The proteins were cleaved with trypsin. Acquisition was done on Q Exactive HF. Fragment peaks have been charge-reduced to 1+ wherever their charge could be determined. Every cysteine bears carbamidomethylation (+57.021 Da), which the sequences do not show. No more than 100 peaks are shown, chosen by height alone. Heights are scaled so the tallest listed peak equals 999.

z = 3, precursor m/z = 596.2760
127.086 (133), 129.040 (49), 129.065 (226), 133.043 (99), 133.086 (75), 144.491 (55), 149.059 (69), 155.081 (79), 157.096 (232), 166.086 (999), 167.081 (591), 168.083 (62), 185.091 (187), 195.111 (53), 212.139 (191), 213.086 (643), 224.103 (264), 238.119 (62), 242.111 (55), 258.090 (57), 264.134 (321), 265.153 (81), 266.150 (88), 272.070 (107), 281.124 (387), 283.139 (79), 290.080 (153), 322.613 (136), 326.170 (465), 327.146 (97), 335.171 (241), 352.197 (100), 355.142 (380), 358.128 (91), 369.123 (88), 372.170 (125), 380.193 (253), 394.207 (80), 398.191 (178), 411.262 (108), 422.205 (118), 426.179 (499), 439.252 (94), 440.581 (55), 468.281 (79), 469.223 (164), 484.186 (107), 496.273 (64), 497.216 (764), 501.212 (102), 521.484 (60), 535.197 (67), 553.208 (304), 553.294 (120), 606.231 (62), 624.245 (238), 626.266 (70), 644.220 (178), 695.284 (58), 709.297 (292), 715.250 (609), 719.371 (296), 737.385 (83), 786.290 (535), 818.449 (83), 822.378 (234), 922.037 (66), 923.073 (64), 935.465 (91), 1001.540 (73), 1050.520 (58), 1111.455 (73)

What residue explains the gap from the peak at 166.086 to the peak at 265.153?
Spacing 99.067 -> valine (V), residue mass 99.068.

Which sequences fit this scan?
ECPPCAAPDLLGGPSVF
Reliability: very high

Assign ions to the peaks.
166.09	y1
265.15	y2
290.08	b2
484.19	b4
644.22	b5
715.25	b6
786.29	b7
1111.46	b10
272.07	b2-H2O
369.12	b3-H2O
224.10	internal GPS-H2O
242.11	internal GPS
326.17	internal PDL
355.14	internal CPP
426.18	internal PPCA
439.25	internal PDLL
496.27	internal PDLLG
497.22	internal PPCAA
553.29	internal PDLLGG
133.04	imm. C(cam)

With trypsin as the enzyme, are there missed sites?
No missed sites.

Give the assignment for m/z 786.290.
You are looking at b7 at m/z 786.290, which corresponds to the first 7 residues (ECPPCAA), charge 1+.

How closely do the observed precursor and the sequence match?
The deviation from the calculated m/z of 596.2761 is -0.2 ppm.